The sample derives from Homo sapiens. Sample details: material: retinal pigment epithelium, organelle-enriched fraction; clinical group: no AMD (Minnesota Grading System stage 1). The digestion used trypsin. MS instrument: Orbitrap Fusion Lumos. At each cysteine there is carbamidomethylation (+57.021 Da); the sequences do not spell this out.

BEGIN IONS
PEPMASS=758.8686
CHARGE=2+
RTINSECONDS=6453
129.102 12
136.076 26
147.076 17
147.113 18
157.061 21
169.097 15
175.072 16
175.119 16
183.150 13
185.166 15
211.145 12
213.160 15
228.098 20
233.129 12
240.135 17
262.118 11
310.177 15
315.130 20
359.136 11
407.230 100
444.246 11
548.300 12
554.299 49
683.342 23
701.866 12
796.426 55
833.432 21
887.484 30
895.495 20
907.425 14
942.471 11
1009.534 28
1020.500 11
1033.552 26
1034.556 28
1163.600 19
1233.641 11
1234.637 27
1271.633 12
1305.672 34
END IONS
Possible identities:
1. SSAS(+27.99)FNVIEFPYK (70%)
Identified fragments: 407.230 (y3); 796.426 (y6); 554.299 (y4); 1009.534 (y8); 136.076 (immonium Y); 683.342 (y5); 157.061 (b2-H2O); 895.495 (y7); 228.098 (b3-H2O); 147.113 (y1); 147.076 (a2); 175.072 (b2); 310.177 (y2); 213.160 (internal VI); 185.166 (internal VI-CO); 129.102 (y1-H2O); 1271.633 (y10); 262.118 (internal FN)